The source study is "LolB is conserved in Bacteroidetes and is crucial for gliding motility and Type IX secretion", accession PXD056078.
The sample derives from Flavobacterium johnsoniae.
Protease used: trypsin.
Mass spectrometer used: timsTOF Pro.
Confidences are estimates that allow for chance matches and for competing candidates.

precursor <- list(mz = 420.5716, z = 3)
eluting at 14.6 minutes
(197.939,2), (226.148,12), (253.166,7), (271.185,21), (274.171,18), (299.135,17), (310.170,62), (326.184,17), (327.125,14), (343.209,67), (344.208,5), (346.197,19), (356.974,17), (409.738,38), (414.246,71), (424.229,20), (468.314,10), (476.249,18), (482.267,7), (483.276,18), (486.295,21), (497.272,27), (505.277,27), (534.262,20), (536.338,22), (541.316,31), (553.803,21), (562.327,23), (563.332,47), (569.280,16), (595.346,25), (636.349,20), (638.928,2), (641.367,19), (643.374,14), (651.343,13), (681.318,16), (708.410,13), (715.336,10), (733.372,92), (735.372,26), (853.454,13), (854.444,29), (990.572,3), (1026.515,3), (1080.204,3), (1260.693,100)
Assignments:
* 310.170 = b5++
* 326.184 = y3-NH3
* 343.209 = y3
* 414.246 = y4
* 486.295 = b4-H2O
* 505.277 = y9++
* 641.367 = y6
* 733.372 = b6
* 853.454 = y8
Peptide call: HLRPDNIAPAR (99%)
Modifications: none | Molecular formula: C54H90N20O15 | Theoretical neutral mass: 1258.6895 Da | Precursor error: +2.8 ppm | Matched intensity: 35% | Bond coverage: 6 of 10 | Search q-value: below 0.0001 | Protein's organism: Flavobacterium johnsoniae | Order not shown by the fragments: H1-L2, P4-D5, P9-R11